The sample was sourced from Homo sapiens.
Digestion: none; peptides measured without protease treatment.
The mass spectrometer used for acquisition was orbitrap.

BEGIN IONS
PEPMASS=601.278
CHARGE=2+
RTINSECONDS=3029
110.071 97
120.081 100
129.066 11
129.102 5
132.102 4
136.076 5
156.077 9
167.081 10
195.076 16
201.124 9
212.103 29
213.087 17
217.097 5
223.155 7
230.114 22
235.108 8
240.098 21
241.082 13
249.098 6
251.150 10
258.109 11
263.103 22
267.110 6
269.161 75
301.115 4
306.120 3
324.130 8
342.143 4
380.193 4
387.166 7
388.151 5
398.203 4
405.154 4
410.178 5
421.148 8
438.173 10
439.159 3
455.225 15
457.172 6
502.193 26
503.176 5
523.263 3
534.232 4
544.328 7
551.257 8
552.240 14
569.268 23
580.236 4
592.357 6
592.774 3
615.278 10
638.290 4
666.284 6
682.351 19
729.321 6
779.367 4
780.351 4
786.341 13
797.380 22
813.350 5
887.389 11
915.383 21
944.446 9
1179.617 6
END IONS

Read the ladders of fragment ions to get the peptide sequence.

Neutral mass 1200.541 Da (precursor m/z 601.278, 2+).

y ladder from the C-terminus, baseline water + proton = 19.018:
y1 132.102: +113.084 = L/I
y2 269.161: +137.059 = H
y3 398.203: +129.042 = E
y4 455.225: +57.022 = G
y5 569.268: +114.043 = N
y6 682.351: +113.083 = L/I
y7 797.380: +115.029 = D
y8 944.446: +147.066 = F
From the end of the y ladder to the whole peptide (MH+): 257.10 = a mass that would fit A + W, or E + Q

Combined: [gap 257.10]FDLNGEHL. These steps give only the mass of each gap. Any L could be I.

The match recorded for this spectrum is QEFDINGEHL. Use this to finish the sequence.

257.10: QE, 257.101 by calculation
Total: 1200.541 Da calculated, 1200.541 Da from the precursor.

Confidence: 99%
Interpreted peaks: y1+ (132.10); y2+ (269.16); y3+ (398.20); y4+ (455.23); y5+ (569.27); y6+ (682.35); y7+ (797.38); y8+ (944.45); b2+ (258.11); y2-H2O+ (251.15); y3-H2O+ (380.19); y5-H2O+ (551.26); y5-NH3+ (552.24); y7-H2O+ (779.37); y7-NH3+ (780.35); b2-H2O+ (240.10); b2-NH3+ (241.08); b3-H2O+ (387.17); b3-NH3+ (388.15); b4-H2O+ (502.19); b4-NH3+ (503.18); b5-H2O+ (615.28); b6-H2O+ (729.32); b7-H2O+ (786.34); b8-H2O+ (915.38); a2+ (230.11); int(FD-CO) (235.11); int(EH-H2O) (249.10); int(FD) (263.10); int(EH) (267.11); int(NGE) (301.12); int(GEH-H2O) (306.12); int(GEH) (324.13); int(NGEH) (438.17); immonium H (110.07); immonium F (120.08)